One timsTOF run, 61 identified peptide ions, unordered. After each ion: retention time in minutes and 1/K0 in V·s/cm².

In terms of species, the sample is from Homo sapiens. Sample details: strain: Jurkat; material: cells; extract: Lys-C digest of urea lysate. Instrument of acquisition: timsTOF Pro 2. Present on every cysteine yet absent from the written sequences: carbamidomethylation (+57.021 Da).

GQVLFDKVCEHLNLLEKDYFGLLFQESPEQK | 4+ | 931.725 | 50.2 min | 1.065
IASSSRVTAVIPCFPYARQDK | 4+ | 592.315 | 32.7 min | 0.885
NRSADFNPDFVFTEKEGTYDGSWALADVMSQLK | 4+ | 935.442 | 47.6 min | 1.108
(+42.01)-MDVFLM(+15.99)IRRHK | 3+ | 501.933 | 36.1 min | 0.744
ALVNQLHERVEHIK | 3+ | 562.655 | 24.6 min | 0.852
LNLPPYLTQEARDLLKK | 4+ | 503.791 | 40.7 min | 0.759
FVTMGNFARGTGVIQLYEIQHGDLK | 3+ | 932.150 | 39.9 min | 1.134
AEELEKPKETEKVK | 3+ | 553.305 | 14.9 min | 0.812
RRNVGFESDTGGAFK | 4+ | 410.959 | 21.6 min | 0.728
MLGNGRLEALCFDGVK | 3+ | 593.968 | 35.1 min | 0.828
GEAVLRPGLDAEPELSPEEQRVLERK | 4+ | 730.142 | 31.3 min | 0.940
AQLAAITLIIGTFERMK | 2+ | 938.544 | 55.4 min | 1.229
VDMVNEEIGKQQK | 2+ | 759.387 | 22.7 min | 1.006
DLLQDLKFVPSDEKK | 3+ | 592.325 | 37.0 min | 0.841
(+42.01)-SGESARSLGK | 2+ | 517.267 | 16.7 min | 0.834
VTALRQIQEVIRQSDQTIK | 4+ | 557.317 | 35.8 min | 0.801
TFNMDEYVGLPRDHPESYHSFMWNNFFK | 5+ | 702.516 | 42.8 min | 0.946
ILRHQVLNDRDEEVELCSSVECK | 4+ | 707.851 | 25.9 min | 0.937
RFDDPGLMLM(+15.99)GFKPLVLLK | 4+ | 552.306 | 45.7 min | 0.805
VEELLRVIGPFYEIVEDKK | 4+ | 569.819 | 45.9 min | 0.863
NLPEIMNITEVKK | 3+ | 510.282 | 34.7 min | 0.737
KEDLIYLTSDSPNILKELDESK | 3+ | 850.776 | 40.3 min | 0.944
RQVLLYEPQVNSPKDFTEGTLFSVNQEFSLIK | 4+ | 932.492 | 45.2 min | 1.114
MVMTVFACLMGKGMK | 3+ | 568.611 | 43.1 min | 0.852
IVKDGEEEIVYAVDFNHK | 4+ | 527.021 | 32.4 min | 0.832
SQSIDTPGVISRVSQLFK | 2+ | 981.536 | 42.4 min | 1.244
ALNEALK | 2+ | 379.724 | 20.4 min | 0.724
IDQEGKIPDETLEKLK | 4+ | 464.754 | 27.6 min | 0.760
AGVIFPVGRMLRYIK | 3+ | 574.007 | 39.1 min | 0.816
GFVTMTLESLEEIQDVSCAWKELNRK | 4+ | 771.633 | 52.0 min | 0.931
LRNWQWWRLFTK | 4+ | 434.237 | 40.8 min | 0.737
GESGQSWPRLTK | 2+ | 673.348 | 24.8 min | 0.932
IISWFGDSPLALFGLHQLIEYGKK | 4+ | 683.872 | 52.3 min | 0.878
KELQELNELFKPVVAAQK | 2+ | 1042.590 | 35.7 min | 1.185
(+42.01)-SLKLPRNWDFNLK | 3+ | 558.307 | 39.5 min | 0.853
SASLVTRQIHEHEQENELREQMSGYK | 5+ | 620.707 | 25.6 min | 0.885
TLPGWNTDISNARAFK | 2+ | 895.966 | 33.5 min | 1.109
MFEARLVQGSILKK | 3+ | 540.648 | 30.1 min | 0.808
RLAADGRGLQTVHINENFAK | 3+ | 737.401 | 26.7 min | 0.971
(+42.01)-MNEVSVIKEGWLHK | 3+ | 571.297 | 38.6 min | 0.796
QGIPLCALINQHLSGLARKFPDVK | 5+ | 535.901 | 41.8 min | 0.827
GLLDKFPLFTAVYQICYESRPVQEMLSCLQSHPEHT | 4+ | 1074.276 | 55.2 min | 1.146
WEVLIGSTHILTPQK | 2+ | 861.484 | 37.3 min | 1.135
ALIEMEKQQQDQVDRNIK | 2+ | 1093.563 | 25.4 min | 1.188
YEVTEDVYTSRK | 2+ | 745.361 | 23.1 min | 0.985
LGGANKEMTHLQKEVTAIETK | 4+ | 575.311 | 28.3 min | 0.830
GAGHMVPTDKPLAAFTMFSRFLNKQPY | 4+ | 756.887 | 44.8 min | 1.005
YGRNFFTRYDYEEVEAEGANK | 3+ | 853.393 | 30.4 min | 0.944
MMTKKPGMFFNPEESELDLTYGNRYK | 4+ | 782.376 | 34.2 min | 1.015
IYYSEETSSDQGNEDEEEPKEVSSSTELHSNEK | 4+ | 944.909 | 24.0 min | 1.037
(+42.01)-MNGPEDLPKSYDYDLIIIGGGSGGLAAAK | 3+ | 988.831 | 46.4 min | 1.158
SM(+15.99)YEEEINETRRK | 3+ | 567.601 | 18.5 min | 0.763
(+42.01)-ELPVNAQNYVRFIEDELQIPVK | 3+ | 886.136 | 56.4 min | 1.035
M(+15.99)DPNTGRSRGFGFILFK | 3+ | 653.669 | 36.4 min | 0.868
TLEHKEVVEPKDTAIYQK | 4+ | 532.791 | 20.8 min | 0.815
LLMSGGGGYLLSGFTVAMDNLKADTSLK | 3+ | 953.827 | 52.5 min | 1.158
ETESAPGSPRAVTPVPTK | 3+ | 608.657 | 21.7 min | 0.846
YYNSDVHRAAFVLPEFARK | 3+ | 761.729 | 31.5 min | 1.003
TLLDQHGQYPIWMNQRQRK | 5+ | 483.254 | 29.5 min | 0.740
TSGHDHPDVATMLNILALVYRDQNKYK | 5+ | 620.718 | 45.0 min | 0.858
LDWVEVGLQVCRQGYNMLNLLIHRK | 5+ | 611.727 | 56.1 min | 0.811